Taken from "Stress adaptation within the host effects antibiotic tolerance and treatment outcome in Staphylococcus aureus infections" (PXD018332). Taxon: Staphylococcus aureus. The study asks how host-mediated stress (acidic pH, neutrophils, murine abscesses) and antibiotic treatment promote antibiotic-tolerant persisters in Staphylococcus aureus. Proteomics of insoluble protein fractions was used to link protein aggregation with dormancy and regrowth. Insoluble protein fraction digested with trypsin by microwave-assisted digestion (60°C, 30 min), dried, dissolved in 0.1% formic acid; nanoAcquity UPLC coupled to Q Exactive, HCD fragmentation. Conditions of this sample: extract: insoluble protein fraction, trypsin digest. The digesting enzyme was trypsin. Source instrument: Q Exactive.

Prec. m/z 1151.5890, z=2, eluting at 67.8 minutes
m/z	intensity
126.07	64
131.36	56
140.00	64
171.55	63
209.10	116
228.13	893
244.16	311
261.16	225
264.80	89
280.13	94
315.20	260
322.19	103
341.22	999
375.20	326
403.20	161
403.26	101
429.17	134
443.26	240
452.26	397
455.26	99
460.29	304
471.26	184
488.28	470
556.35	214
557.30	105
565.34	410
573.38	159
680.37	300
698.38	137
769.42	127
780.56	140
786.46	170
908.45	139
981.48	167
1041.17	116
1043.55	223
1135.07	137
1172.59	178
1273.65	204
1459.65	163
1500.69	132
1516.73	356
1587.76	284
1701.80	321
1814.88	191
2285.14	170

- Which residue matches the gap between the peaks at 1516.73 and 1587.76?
  A gap of 71.03 fits alanine (A), residue mass 71.04.

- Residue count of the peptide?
  It contains 20 residues.

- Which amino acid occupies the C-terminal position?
  Lysine, K.

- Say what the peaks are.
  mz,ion
244.16,y2 +PK
315.20,y3 +A
452.26,y4 +H
565.34,y5 +I
680.37,y6 +D
1043.55,y9 +SYI
1172.59,y10 +E
1516.73,y13 +NET
1587.76,y14 +A
1701.80,y15 +N
1814.88,y16 +I
981.48,y17^2 +F
228.13,b2 +LN
341.22,b3 +L
488.28,b4 +F
786.46,b7 +INA
471.26,b4-17
698.38,b6-17
769.42,b7-17
460.29,a4
209.10,internal-HA
261.16,internal-LF
322.19,internal-IHA
375.20,internal-NLF
429.17,internal-NANE

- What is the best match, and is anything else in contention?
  {"LNLFINANETESYIDIHAPK": "99%"}

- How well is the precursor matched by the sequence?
  The expected m/z is 1151.5893, making the error -0.3 ppm.